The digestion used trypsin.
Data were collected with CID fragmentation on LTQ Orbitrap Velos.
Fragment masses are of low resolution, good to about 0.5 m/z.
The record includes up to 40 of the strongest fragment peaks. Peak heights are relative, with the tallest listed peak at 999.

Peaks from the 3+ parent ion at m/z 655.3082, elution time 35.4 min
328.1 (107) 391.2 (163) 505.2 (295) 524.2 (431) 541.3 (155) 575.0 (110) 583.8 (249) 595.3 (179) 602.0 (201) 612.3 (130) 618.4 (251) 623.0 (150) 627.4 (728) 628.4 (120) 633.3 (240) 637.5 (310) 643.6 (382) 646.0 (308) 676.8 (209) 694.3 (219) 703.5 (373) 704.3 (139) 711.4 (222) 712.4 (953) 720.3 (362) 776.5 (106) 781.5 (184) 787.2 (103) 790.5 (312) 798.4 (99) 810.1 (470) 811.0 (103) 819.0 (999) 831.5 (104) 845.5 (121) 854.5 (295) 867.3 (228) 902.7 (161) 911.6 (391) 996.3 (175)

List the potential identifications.
AANAGGVAVSGLEM[Oxidation]SQNSER
Est. probability: 0.99

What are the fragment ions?
391.2: y3, 505.2: y4, 633.3: y5, 720.3: y6, 867.3: y7, 996.3: y8, 583.8: y10^2, 627.4: y11^2, 676.8: y12^2, 712.4: y13^2, 790.5: y15^2, 819.0: y16^2, 854.5: y17^2, 911.6: y18^2, 328.1: b4, 541.3: b7, 612.3: b8, 711.4: b9, 798.4: b10, 623.0: b14^2, 845.5: y17-H2O^2, 524.2: b7-NH3, 595.3: b8-NH3, 694.3: b9-NH3

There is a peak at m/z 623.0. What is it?
m/z 623.0 represents b14^2, namely the first 14 residues (AANAGGVAVSGLEM), charge 2+.